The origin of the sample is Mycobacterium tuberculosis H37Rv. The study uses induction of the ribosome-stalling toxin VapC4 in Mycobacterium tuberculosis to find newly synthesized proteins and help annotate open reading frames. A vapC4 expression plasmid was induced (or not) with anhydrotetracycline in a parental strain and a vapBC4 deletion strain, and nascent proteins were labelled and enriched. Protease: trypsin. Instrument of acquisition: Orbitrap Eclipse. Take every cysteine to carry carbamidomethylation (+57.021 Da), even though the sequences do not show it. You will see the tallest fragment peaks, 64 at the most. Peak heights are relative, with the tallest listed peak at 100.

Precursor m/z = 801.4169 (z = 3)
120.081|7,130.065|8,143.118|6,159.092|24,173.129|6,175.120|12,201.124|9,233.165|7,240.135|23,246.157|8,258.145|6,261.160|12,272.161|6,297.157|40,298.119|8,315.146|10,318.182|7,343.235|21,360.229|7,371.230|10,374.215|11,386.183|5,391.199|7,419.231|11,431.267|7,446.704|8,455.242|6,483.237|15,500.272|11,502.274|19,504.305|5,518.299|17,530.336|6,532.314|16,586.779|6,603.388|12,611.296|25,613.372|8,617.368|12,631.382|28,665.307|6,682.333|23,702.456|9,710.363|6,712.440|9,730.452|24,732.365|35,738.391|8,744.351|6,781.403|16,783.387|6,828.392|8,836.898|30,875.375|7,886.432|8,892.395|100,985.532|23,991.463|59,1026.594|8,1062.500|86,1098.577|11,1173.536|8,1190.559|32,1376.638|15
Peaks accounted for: 892.395 -> y7; 1062.500 -> y9; 991.463 -> y8; 297.157 -> internal PAQ; 732.365 -> y6; 1190.559 -> y10; 836.898 -> y14++; 631.382 -> b6; 611.296 -> internal PAQWQ; 730.452 -> b7; 159.092 -> immonium W; 682.333 -> internal PAQWQA; 240.135 -> b3-H2O; 343.235 -> a4; 502.274 -> y4; 518.299 -> b5; 1376.638 -> y11; 483.237 -> internal PAQW; 603.388 -> a6; 261.160 -> internal IF; 175.120 -> y1; 419.231 -> internal TGIF; 374.215 -> y3; 315.146 -> internal QW; 371.230 -> b4; 201.124 -> b2; 702.456 -> a7; 712.440 -> b7-H2O; 613.372 -> b6-H2O; 828.392 -> y14-NH3++; 1173.536 -> y10-NH3; 246.157 -> y2; 446.704 -> y7++; 886.432 -> y15++; 1026.594 -> b10; 431.267 -> internal GIFL; 318.182 -> internal GIF; 360.229 -> internal FLV; 875.375 -> y7-NH3; 233.165 -> internal IF-CO; 120.081 -> immonium F; 173.129 -> a2; 272.161 -> internal TGI; 586.779 -> y10-H2O++; 258.145 -> b3; 386.183 -> internal AQW
Potential peptides:
1. VTGIFLVPAQWQAVCTEQQAR - 0.99
Chemical formula: C107H168N30O31S
Matched intensity: 84%
Cleavages seen: 16 of 20
Protein match: Probable fatty-acid-CoA ligase FadD5 (Fatty-acid-CoA synthetase) (Fatty-acid-CoA synthase) (fadD5, O07411)
Precursor neutral mass: 2401.229 Da